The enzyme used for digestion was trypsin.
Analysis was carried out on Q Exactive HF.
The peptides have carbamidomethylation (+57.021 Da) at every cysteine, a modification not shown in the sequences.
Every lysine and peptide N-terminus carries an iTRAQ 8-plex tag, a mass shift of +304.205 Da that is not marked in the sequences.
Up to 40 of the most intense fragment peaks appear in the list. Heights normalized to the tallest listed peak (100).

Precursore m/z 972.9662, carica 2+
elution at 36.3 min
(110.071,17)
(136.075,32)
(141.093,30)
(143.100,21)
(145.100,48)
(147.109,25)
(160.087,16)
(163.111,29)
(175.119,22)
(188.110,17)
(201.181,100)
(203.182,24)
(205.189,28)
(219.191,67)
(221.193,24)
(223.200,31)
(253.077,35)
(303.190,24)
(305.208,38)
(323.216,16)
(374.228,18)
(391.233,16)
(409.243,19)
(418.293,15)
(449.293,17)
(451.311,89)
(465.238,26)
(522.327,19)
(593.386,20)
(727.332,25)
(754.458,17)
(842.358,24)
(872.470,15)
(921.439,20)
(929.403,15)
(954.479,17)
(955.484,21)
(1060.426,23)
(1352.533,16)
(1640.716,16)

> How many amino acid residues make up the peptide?
Length: 11 residues.

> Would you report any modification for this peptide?
No modification to report.

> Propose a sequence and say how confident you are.
CFDDSMYEAAK (confident)

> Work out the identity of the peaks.
451.31	y1+
305.21	intact tag
136.08	imm Y
465.24	b1+
727.33	b3+
842.36	b4+
1060.43	b6+
593.39	y3+
1352.53	b8+